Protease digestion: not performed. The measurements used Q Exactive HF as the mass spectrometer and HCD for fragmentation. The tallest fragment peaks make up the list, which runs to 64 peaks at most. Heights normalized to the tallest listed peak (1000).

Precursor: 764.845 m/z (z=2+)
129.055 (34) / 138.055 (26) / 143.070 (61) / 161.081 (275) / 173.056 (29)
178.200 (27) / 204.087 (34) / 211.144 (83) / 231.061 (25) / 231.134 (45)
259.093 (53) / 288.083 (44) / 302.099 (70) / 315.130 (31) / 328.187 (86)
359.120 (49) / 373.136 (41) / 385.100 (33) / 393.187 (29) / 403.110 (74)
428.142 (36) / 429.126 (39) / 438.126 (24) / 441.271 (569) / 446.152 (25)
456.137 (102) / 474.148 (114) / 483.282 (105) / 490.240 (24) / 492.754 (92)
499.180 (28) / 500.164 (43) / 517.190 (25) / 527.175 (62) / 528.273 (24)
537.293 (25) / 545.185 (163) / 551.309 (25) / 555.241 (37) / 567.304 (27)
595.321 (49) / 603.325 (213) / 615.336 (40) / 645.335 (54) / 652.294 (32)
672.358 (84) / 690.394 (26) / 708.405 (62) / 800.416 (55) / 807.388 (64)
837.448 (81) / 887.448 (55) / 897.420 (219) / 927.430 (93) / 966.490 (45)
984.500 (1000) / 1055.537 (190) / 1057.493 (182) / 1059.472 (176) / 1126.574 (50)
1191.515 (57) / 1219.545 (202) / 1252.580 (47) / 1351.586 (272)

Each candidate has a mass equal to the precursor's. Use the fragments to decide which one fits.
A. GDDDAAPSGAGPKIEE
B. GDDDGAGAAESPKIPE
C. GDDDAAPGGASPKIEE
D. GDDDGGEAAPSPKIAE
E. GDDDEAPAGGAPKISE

The answer is A.

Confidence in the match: 99%
Peak identities: 984.50 [y(10)] | 1055.54 [y(11)] | 545.19 [b(6)] | 474.15 [b(5)] | 456.14 [b(5)-H2O] | 492.75 [y(10)^2] | 672.36 [y(6)] | 403.11 [b(4)] | 302.10 [internal-DDA] | 527.18 [b(6)-H2O] | 800.42 [y(8)] | 887.45 [y(9)] | 259.09 [y(2)-H2O] | 1126.57 [y(12)] | 1252.58 [b(14)] | 966.49 [y(10)-H2O] | 288.08 [b(3)] | 373.14 [internal-DDAA] | 615.34 [y(5)] | 385.10 [b(4)-H2O] | 173.06 [b(2)] | 446.15 [a(5)] | 517.19 [a(6)] | 528.27 [y(11)^2]